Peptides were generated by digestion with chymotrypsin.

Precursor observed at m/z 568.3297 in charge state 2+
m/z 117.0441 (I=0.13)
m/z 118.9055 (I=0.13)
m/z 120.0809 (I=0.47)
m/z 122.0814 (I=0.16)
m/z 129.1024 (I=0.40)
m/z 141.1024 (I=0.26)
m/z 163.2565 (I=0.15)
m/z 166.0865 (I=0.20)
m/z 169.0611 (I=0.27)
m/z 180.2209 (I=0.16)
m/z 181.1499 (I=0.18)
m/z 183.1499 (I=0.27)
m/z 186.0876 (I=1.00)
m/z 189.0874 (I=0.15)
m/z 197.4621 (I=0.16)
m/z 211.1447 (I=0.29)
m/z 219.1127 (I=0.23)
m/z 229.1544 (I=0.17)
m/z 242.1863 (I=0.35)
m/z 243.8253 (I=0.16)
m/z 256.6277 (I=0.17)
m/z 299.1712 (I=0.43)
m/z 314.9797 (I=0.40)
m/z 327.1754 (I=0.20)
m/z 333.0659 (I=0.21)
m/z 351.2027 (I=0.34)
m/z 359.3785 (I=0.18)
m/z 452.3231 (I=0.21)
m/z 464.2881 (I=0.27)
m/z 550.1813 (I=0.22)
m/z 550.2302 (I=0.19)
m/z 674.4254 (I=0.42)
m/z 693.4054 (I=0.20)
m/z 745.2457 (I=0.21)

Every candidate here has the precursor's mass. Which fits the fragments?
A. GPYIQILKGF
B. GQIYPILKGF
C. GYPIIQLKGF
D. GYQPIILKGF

B, that is, GQIYPILKGF. Count the b and y ions that match: 3 for A, 6 for B, 3 for C and 3 for D.

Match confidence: firm, 99%
Annotation: 166.0865: y1 +F; 351.2027: y3 +KG; 464.2881: y4 +L; 674.4254: y6 +PI; 186.0876: b2 +GQ; 299.1712: b3 +I; 169.0611: b2-NH3; 452.3231: int. PILK; 120.0809: immonium F